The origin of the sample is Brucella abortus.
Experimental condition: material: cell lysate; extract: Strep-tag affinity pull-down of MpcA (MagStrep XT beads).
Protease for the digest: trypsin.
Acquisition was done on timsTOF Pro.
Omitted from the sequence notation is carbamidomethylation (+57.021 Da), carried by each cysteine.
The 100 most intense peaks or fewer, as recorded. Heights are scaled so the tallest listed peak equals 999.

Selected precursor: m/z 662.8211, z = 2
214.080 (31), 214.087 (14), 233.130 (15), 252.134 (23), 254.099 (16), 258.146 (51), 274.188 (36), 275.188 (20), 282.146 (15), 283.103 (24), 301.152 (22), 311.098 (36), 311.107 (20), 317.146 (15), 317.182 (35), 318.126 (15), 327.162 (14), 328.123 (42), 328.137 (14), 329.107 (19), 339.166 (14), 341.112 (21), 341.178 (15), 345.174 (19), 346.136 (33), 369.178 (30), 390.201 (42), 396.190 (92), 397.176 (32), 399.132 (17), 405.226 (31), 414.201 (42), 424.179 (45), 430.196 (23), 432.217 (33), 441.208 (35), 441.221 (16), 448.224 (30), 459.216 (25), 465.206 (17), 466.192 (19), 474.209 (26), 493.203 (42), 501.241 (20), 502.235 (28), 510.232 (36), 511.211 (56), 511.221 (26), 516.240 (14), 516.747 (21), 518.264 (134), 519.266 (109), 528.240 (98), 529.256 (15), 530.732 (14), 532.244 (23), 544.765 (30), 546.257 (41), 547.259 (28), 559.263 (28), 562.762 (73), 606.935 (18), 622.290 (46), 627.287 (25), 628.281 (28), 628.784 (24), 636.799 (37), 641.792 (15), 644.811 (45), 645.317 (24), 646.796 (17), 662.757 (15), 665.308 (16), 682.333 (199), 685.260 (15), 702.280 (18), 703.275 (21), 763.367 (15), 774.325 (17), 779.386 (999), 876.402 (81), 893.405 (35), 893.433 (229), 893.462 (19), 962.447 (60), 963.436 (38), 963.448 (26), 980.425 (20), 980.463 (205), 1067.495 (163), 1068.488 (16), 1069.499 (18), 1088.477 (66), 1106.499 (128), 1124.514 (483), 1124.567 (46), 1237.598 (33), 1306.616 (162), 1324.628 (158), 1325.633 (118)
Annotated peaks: 274.188 y2 +VR | 405.226 y3 +M | 682.333 y5 +YN | 779.386 y6 +P | 390.201 y6 2+ | 893.433 y7 +N | 980.463 y8 +S | 1067.495 y9 +S | 1124.514 y10 +G | 562.762 y10 2+ | 1237.598 y11 +L | 258.146 b3 +SLG | 345.174 b4 +S | 432.217 b5 +S | 546.257 b6 +N | 502.235 y4-NH3 | 665.308 y5-NH3 | 876.402 y7-NH3 | 962.447 y8-H2O | 963.436 y8-NH3 | 1106.499 y10-H2O | 327.162 b4-H2O | 414.201 b5-H2O | 528.240 b6-H2O | 317.182 a4 | 1324.628 precursor | 346.136 int(GSSN) | 547.259 b6 iso1 | 963.448 y8-H2O iso1 | 1325.633 precursor iso1
Suggested sequence: SLGSSNPYNMVR
Match confidence: 0.99
Modified residues: none; Calculated monoisotopic mass: 1323.6241 Da; Intensity explained: 62%; Bonds covered: 9 of 11; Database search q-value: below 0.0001; Protein's organism: Brucella abortus; Precursor neutral mass: 1323.628 Da; Order not fixed by the main ion series: Y8-N9, V11-R12